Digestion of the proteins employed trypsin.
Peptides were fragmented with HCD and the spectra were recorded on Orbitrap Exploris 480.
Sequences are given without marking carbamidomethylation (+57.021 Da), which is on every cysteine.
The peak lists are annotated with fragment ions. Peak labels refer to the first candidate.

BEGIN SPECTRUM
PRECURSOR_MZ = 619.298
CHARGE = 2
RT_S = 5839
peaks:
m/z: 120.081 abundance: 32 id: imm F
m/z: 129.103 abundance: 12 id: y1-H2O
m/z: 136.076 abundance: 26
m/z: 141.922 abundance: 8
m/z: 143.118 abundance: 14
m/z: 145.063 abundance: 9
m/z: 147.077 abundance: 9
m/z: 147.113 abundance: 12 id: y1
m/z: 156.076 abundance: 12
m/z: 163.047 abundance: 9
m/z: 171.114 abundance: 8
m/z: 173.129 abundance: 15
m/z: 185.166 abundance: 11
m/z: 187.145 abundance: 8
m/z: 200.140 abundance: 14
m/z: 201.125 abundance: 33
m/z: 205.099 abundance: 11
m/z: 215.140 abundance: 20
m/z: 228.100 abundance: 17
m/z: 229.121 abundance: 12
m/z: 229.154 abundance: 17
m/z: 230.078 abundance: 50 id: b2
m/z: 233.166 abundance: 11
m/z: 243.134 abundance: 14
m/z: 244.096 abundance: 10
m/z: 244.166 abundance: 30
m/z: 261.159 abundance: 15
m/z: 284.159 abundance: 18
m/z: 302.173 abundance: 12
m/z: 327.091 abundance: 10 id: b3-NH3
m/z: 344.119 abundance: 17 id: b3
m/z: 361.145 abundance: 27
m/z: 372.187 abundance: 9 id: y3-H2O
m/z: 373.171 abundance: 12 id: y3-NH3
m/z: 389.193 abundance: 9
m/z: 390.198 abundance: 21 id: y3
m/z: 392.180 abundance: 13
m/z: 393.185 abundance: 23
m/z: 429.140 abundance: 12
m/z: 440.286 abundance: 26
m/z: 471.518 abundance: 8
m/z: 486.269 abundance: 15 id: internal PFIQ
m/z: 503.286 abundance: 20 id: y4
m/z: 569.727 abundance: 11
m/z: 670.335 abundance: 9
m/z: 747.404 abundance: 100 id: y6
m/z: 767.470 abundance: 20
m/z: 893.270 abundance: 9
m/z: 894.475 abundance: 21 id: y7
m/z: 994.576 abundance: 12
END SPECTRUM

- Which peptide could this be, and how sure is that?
  * DNNFPFIQDK, 99%

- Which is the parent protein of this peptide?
  Galectin (lgals2a, Q6IQI2), residues 74 to 83.

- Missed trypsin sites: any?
  There are none.

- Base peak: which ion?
  The peak at m/z 747.404 belongs to y6, i.e. the last 6 residues (PFIQDK), charge 1+.